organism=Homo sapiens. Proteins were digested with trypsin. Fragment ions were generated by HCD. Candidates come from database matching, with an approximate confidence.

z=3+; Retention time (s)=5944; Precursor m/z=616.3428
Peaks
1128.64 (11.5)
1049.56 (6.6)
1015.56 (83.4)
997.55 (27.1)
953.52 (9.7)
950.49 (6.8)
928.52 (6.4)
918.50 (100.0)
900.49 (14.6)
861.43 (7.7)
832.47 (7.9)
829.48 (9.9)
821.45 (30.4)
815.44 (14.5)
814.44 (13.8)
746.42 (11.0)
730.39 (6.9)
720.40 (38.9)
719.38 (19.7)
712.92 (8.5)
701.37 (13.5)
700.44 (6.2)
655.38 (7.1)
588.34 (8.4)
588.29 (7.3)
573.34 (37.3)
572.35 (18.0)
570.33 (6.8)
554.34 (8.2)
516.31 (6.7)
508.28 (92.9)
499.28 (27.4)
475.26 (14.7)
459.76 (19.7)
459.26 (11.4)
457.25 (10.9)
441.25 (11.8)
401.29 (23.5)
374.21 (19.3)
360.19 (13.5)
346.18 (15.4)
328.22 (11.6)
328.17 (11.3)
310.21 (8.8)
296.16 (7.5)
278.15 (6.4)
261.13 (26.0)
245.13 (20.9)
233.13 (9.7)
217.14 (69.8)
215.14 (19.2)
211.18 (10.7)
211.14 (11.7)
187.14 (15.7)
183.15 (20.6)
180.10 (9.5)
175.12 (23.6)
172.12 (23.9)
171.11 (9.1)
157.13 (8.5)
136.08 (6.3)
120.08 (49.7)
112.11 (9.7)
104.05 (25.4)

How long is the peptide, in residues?
A total of 16 residues.

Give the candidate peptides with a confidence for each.
MLTLLM(ox)LPPTFGDLLR
Chance of being right: 98%

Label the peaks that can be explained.
imm. M 104.05; imm. F 120.08; y1 175.12; internal LP-CO 183.15; internal LT-CO 187.14; internal LP 211.14; internal LT 215.14; a2 217.14; internal LM(ox)-CO 233.13; b2 245.13; internal LM(ox) 261.13; internal PPT-H2O 278.15; internal PPT 296.16; internal LTL-H2O 310.21; b3-H2O 328.17; internal LTL 328.22; b3 346.18; internal LLM(ox) 374.21; y3 401.29; b4-H2O 441.25; b4 459.26; y8++ 459.76; internal TLLM(ox) 475.26; y9-H2O++ 499.28; y9++ 508.28; y4 516.31; b5-H2O 554.34; b5 572.35; y5 573.34; b6-CH4SO 655.38; b6-H2O 701.37; b6 719.38; y6 720.40; y7 821.45; b7 832.47; y8-H2O 900.49; y8 918.50; y9-H2O 997.55; y9 1015.56; y10 1128.64

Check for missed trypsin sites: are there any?
None present.

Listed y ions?
y1, y3, y4, y5, y6, y7, y8, y9 and y10.

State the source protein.
Cocaine esterase (CES2, O00748), residues 375 to 390.